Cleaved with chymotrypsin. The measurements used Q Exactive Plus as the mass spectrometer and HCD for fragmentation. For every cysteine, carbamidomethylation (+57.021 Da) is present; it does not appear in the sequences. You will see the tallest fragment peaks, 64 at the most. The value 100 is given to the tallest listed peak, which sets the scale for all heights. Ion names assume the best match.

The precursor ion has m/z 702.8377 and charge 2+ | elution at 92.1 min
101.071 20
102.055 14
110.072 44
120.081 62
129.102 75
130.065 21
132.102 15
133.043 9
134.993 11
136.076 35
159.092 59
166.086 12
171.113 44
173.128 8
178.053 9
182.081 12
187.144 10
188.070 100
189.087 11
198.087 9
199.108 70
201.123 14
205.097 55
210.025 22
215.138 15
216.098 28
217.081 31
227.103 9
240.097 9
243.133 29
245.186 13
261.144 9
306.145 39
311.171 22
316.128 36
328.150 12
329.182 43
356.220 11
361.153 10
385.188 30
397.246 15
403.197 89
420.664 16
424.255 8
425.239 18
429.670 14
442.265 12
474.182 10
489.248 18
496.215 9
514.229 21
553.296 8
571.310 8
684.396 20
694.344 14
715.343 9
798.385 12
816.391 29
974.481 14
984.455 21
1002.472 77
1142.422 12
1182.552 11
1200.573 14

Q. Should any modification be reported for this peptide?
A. No, none.

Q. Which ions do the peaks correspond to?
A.
205.097 y1 +W
306.145 y2 +T
403.197 y3 +P
489.248 b4
715.343 b6 +PE
816.391 b7 +T
1002.472 b8 +W
1200.573 b10 +PT
385.188 y3-H2O
199.108 b2-NH3
798.385 b7-H2O
984.455 b8-H2O
1182.552 b10-H2O
974.481 a8
328.150 int PET
361.153 int SLC
514.229 int PETW
102.055 immonium E
133.043 immonium C(cam)
159.092 immonium W

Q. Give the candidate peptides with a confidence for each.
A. {"KSLCPETWPTW": 0.90}

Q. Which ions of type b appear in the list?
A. b4, b6, b7, b8 and b10.

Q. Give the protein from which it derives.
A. Unconventional myosin-Ic (MYO1C, O00159), residues 676 to 686.

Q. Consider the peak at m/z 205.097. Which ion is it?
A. m/z 205.097 corresponds to y1, i.e. the last residue (W), charge 1+.

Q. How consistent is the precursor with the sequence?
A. Theory gives m/z 702.8345; the error is then +4.6 ppm.